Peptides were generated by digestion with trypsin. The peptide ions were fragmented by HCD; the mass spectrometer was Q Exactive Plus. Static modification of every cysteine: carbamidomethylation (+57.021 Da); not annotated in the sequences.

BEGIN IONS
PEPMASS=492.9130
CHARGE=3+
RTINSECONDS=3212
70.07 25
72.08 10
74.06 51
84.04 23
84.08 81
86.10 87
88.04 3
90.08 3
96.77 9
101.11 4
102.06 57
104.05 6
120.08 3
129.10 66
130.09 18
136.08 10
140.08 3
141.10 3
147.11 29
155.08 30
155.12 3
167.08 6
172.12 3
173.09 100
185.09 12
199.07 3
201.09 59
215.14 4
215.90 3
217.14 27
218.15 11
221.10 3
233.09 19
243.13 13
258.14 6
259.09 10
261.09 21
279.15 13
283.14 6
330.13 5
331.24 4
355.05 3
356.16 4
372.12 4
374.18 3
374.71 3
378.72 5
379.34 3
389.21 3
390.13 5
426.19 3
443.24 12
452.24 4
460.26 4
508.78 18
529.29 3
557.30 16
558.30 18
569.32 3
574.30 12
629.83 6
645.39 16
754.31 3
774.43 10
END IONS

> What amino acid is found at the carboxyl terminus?
Residue: lysine (K).

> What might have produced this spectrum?
AEEMIEEGKELAK
Posterior probability: 0.99
Alternative assignments: none

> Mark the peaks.
| m/z | ion |
|---|---|
| 173.09 | a2 |
| 86.10 | imm(L/I) |
| 84.08 | imm(K-NH3) |
| 129.10 | y1-H2O |
| 201.09 | b2 |
| 102.06 | imm(E) |
| 74.06 | y1^2 |
| 147.11 | y1 |
| 84.04 | imm(E-H2O) |
| 261.09 | internal EM |
| 233.09 | internal EM-CO |
| 130.09 | y1-NH3 |
| 508.78 | y9^2 |
| 645.39 | y6 |
| 243.13 | internal IE |
| 443.24 | y8-H2O^2 |
| 574.30 | y10^2 |
| 218.15 | y2 |
| 774.43 | y7 |
| 259.09 | internal EE |
| 258.14 | internal KE |
| 629.83 | y11-H2O^2 |
| 104.05 | imm(M) |
| 330.13 | b3 |
| 390.13 | internal EEM |
| 378.72 | y7-H2O^2 |
| 356.16 | internal EMI-H2O |
| 372.12 | internal EEM-H2O |
| 331.24 | y3 |
| 452.24 | y8^2 |
| 215.14 | internal IE-CO |
| 101.11 | imm(K) |
| 374.18 | internal EMI |

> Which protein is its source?
Transaldolase (tal, P19669, Bacillus subtilis), residues 64 to 76.

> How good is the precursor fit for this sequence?
The error is -0.4 ppm relative to the theoretical m/z of 492.9132.